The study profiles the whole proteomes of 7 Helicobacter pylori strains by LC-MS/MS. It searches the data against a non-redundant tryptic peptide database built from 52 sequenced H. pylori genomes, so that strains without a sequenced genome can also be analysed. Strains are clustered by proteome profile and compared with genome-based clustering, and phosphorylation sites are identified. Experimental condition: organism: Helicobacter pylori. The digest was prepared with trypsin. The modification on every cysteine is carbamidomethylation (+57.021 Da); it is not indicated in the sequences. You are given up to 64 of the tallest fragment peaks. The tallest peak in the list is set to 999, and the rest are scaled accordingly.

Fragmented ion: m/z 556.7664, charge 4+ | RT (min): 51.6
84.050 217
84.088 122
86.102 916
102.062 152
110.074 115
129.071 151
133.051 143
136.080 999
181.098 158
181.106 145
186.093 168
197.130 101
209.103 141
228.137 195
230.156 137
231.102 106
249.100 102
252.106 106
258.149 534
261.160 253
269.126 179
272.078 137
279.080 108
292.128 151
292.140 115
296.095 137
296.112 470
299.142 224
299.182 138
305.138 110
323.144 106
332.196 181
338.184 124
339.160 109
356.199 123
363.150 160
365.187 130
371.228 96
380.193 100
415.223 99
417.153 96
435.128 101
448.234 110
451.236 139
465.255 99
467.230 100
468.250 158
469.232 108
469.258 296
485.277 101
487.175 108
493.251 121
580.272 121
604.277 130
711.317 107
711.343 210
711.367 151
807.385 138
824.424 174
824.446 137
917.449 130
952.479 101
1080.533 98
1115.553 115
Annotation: imm H at 110.074, a3 at 230.156, b3 at 258.149, y2 at 261.160, int. HAN at 323.144, y3 at 332.196, int. QIN at 356.199, b4 at 371.228, b5-NH3 at 468.250, y4 at 469.258, b5 at 485.277, int. CYY at 487.175, int. INQH at 493.251, y5-NH3 at 580.272, y11-NH3++ at 711.317, y6 at 711.343, y7 at 824.446, y8 at 952.479, y9 at 1115.553
Candidate: SGIINATECYYQINQHANK
Reliability: 0.99
Modified residues: only the fixed ones
Precursor mass error: -0.6 ppm
Intensity explained: 28%
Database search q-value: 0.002
From protein: Transaldolase (tal, P56108)
Species: Helicobacter pylori
Neutral mass: 2223.036 Da
Specificity: one end was not made by the enzyme